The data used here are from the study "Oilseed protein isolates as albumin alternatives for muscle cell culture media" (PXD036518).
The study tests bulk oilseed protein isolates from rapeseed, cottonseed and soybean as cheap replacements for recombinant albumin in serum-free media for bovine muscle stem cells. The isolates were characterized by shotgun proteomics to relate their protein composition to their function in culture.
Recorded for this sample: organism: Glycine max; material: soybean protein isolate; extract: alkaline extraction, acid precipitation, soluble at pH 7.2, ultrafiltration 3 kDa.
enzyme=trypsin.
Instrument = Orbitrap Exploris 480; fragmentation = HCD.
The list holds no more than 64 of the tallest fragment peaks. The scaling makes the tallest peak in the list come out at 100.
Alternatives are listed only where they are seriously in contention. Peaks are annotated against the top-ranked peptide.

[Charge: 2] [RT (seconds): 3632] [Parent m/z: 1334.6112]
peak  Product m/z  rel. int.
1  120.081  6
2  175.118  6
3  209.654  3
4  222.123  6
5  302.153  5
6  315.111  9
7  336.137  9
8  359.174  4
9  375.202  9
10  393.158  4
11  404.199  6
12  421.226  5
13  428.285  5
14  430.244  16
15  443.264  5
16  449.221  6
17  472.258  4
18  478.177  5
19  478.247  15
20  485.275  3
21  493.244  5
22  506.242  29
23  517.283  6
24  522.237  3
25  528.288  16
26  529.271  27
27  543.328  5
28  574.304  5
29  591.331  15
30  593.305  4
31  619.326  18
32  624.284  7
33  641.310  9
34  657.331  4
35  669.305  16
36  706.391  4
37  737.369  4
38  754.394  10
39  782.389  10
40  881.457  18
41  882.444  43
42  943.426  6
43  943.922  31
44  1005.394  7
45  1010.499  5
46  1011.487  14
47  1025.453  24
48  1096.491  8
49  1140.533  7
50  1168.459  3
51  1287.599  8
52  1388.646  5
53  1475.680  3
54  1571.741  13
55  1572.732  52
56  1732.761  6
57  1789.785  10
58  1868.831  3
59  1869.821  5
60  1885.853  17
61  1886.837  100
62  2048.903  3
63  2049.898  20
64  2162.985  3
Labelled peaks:
- y1, 175.118
- y4, 528.288
- y5, 657.331
- y7, 882.444
- y8, 1011.487
- y9, 1140.533
- y10, 1287.599
- y11, 1388.646
- y12, 1475.680
- y13, 1572.732
- y14, 1732.761
- y15, 1789.785
- y16, 1886.837
- y16²⁺, 943.922
- y17, 2049.898
- y17²⁺, 1025.453
- y18, 2162.985
- b4, 375.202
- b5, 506.242
- b6, 619.326
- b7, 782.389
- b10, 1096.491
- y16-H2O, 1868.831
- y16-NH3, 1869.821
- a5, 478.247
- a6, 591.331
- a7, 754.394
- int. GMI, 302.153
- int. PGC[+57.0215], 315.111
- int. FGM, 336.137
- int. IFGM, 449.221
- int. YPGC[+57.0215], 478.177
- immonium F, 120.081
Putative IDs:
- GIFGMIYPGC[+57.0215]PSTFEEPQQ[+0.9840]PQQR, probability 35%
- GIFGMIYPGC[+57.0215]PSTFEEPQQPQ[+0.9840]QR, probability 30%
- GIFGMIYPGC[+57.0215]PSTFEEPQQPQQ[+0.9840]R, probability 30%
The peaks do not settle the modification site.
Protein match: Glycinin G1 (GY1, P04776)
Protein positions: 98-120
Measured neutral mass: 2667.208 Da